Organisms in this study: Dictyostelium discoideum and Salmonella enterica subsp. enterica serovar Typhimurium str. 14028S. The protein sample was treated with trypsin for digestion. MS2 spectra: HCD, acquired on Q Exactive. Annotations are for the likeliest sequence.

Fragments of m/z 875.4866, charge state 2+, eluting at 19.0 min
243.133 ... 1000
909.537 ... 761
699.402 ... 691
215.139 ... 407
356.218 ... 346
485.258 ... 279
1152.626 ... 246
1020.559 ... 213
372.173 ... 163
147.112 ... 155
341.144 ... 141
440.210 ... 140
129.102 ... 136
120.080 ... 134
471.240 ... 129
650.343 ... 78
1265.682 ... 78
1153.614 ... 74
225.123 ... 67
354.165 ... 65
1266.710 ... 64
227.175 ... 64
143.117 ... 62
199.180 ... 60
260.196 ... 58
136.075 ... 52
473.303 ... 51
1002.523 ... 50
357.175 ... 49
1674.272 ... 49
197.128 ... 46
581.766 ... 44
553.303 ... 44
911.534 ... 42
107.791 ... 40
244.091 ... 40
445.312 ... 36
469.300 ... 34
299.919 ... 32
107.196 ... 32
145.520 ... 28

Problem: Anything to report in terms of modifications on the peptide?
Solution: No, none.

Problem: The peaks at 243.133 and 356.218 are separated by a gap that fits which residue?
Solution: Gap of 113.085 observed, consistent with residue mass 113.084 for leucine or isoleucine (L/I).

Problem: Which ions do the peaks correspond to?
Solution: 147.112 [y1]; 260.196 [y2]; 473.303 [y4]; 699.402 [y6]; 909.537 [y8]; 1152.626 [y10]; 243.133 [b2]; 356.218 [b3]; 485.258 [b4]; 129.102 [y1-H2O]; 225.123 [b2-H2O]; 215.139 [a2]; 244.091 [int. DQ]; 341.144 [int. DQP]; 354.165 [int. ELE-H2O]; 357.175 [int. LDQ]; 372.173 [int. ELE]; 440.210 [int. PENV]; 471.240 [int. LELD]

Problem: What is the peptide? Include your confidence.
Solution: {"IELELDQPLPENVLK": "99%"}

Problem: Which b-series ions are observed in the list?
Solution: b2, b3 and b4.

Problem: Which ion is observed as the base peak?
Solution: The peak at m/z 243.133 comes from b2, that is, the first 2 residues (IE), charge 1+.

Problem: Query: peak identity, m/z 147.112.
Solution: The ion y1 accounts for m/z 147.112: the last residue (K), charge 1+.